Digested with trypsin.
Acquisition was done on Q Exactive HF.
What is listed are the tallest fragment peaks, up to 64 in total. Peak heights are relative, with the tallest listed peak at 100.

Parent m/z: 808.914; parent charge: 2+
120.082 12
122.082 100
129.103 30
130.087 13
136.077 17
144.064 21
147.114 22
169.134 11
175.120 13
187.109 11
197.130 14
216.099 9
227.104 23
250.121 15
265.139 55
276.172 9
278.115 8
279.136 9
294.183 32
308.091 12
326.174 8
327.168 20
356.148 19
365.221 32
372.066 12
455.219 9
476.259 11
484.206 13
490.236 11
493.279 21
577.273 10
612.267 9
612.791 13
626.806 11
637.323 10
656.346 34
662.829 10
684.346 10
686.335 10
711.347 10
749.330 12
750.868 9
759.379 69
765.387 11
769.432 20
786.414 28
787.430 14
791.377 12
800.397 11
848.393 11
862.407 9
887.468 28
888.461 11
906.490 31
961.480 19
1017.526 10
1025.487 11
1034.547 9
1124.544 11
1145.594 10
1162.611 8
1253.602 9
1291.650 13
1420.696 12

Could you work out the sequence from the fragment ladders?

The neutral mass of the precursor (m/z 808.914, 2+) is 1615.813 Da.

Take water plus a proton (19.018) as the start and read the y series from the C-terminus:
y1 147.114: +128.096 = K
y2 294.183: +147.069 = F
y3 365.221: +71.038 = A
y4 493.279: +128.058 = Q
y5 656.346: +163.067 = Y
y6 769.432: +113.086 = L/I
y7 906.490: +137.058 = H
y8 1034.547: +128.057 = Q
y9 1162.611: +128.064 = Q
y10 1291.650: +129.039 = E
y11 1420.696: +129.046 = E
Delta mass, final y ion to intact peptide (MH+): 196.12 = a gap consistent with P + V

b series | from N-terminus | start H+ (1.007):
b2 197.130: +196.123 = a gap consistent with P + V
b3 326.174: +129.044 = E
b4 455.219: +129.045 = E
b? 848.393: +393.174 = unidentified residues
b? 961.480: +113.087 = L/I
b? 1124.544: +163.064 = Y

From these steps alone: [196.123 Da]EEQQHLYQAFK. Any L could be I.

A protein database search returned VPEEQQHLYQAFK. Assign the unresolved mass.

196.123 Da is VP, whose residues add up to 196.121.
The whole peptide comes to 1615.799 Da, against 1615.813 measured.

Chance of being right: 99%
What each peak is:
120.08  imm(F)
129.10  y(1)-H2O+
130.09  y(1)-NH3+
136.08  imm(Y)
147.11  y(1)+
169.13  a(2)+
197.13  b(2)+
227.10  int PE
276.17  y(2)-H2O+
294.18  y(2)+
326.17  b(3)+
356.15  int PEE
365.22  y(3)+
455.22  b(4)+
476.26  y(4)-NH3+
484.21  int PEEQ
493.28  y(4)+
612.27  int PEEQQ
626.81  b(10)++
637.32  y(10)-H2O++
656.35  y(5)+
749.33  int PEEQQH
750.87  y(12)-NH3++
759.38  y(12)++
769.43  y(6)+
800.40  prec-NH3++
848.39  b(7)+
906.49  y(7)+
961.48  b(8)+
1017.53  y(8)-NH3+
1034.55  y(8)+
1124.54  b(9)+
1162.61  y(9)+
1291.65  y(10)+
1420.70  y(11)+